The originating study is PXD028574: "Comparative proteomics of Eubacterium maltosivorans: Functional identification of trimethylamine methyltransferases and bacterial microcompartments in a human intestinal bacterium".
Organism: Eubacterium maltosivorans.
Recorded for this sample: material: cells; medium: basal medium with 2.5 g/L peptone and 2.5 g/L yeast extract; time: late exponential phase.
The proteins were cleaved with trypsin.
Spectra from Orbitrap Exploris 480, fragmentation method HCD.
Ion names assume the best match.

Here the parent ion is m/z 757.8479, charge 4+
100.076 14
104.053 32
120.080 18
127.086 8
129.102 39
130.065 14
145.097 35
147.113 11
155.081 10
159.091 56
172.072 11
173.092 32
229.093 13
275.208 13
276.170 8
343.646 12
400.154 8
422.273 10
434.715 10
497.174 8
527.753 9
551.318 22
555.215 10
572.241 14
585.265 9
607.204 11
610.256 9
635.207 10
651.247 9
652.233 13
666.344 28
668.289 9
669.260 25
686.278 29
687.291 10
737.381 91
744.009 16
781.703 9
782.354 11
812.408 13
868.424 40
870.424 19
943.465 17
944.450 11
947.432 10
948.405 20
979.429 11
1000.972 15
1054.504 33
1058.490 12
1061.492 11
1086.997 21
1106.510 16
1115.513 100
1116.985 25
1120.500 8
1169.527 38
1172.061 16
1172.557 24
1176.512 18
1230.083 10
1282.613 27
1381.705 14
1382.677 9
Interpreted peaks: y19++ 1115.513, y6 737.381, W immonium 159.091, y7 868.424, y1-H2O 129.102, y9 1169.527, a2 145.097, y8 1054.504, b2 173.092, M immonium 104.053, b7 686.278, y5 666.344, y10 1282.613, b7-NH3 669.260, y20++ M+1 1172.557, y4 551.318, y18++ 1086.997, F immonium 120.080, y15++ 943.465, y19-H2O++ 1106.510, y19+++ 744.009, y20++ 1172.061, y16++ 1000.972, b6 572.241, y2 275.208, y13++ 812.408, internal-NN 229.093, y17++ 1058.490, y1 147.113, internal-NG 172.072, b19-NH3++ 979.429, y3 422.273, y7++ 434.715, b2-H2O 155.081, b6-NH3 555.215, y20+++ 781.703, y9++ 585.265, y8++ 527.753, internal-NGNN 400.154, internal-FK 276.170
Possible peptides: {"ATNGNNNLGGDDFDNKVIDWMADEFKK": "99%"}
Molecular formula: C130H194N36O46S | Backbone bonds with an ion: 19 of 26 | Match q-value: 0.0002 | Neutral mass: 3027.362 Da | Order taken from the database: A1-T2, N3-N6, F13-D14, N15-V17